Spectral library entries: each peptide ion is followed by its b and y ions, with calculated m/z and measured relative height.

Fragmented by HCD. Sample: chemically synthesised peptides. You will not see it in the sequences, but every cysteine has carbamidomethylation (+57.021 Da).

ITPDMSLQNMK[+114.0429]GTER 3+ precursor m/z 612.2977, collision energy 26
175.1190 2 y(1)
215.1390 23 b(2)
304.1616 1 y(2)
352.6879 1 y(5)^2+
405.2092 2 y(3)
418.2082 4 y(6)^2+
462.2307 16 y(4)
475.2296 4 y(7)^2+
539.2589 2 y(8)^2+
595.8010 2 y(9)^2+
639.3170 4 y(10)^2+
704.3686 10 y(5)
704.8372 9 y(11)^2+
762.3507 7 y(12)^2+
810.8771 100 y(13)^2+
835.4091 5 y(6)
861.4009 6 y(14)^2+
949.4520 9 y(7)
1077.5106 6 y(8)
1190.5946 3 y(9)
1277.6267 3 y(10)

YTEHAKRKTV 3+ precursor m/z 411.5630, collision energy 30
110.0706 10 immonium H
118.0863 2 y(1)
219.1339 3 y(2)
265.1183 4 b(2)
347.2289 3 y(3)
420.2641 43 y(7)^2+
484.7854 30 y(8)^2+
507.7776 4 b(8)^2+
535.3093 100 y(9)^2+
558.3015 3 b(9)^2+
631.4250 7 y(5)
702.4621 18 y(6)
839.5210 6 y(7)

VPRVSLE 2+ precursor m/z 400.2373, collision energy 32
148.0604 43 y(1)
261.1445 5 y(2)
270.1686 3 b(5)^2+
350.7030 7 y(6)^2+
353.2296 7 b(3)
452.2980 4 b(4)
539.3300 41 b(5)
603.3461 11 y(5)
652.4141 16 b(6)
700.3988 100 y(6)